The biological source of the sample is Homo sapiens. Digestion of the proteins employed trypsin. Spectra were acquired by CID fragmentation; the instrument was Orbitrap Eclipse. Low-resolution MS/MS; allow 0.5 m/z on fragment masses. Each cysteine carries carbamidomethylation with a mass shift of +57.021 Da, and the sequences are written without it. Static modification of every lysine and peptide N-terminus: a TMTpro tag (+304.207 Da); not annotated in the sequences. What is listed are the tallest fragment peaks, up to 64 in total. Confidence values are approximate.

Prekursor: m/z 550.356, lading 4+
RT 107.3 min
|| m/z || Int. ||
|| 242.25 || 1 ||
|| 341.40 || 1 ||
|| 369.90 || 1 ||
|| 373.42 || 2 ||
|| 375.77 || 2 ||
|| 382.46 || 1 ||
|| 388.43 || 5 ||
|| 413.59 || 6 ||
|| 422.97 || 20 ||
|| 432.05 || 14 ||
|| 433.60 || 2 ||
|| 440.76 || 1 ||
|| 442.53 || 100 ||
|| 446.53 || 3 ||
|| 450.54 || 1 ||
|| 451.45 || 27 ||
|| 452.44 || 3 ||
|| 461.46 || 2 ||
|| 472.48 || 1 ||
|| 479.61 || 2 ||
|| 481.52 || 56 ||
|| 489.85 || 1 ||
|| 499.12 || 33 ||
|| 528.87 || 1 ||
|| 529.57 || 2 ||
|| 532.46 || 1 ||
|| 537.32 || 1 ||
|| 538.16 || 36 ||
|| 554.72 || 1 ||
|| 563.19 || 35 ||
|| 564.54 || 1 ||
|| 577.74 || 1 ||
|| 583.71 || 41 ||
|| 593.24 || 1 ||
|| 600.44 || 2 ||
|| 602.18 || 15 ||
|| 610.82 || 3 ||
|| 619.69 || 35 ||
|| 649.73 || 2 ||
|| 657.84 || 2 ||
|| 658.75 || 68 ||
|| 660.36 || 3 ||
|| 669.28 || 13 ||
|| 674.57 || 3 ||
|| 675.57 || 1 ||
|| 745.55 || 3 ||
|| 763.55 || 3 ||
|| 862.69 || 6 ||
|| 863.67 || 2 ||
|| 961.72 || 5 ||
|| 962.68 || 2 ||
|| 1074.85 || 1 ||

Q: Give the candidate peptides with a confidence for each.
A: SNLGSVVLQLKK (prob. 0.99)

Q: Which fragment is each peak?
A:
* 422.97 = b(6)-H2O 2+
* 432.05 = b(6) 2+
* 442.53 = y(2) 2+
* 446.53 = y(6) 3+
* 451.45 = y(1)
* 452.44 = y(1) isotope
* 481.52 = b(7) 2+
* 499.12 = y(3) 2+
* 538.16 = b(8) 2+
* 563.19 = y(4) 2+
* 602.18 = b(9) 2+
* 619.69 = y(5) 2+ or b(3)
* 649.73 = b(10)-H2O 2+
* 658.75 = b(10) 2+
* 669.28 = y(6) 2+
* 745.55 = b(5)-H2O
* 763.55 = b(5)
* 862.69 = b(6)
* 863.67 = b(6) isotope
* 961.72 = b(7)
* 962.68 = b(7) isotope

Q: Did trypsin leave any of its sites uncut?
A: The peptide has 1, after K11.

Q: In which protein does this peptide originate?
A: ATP-dependent RNA helicase DHX15 (DHX15, O43143), residues 505 to 516.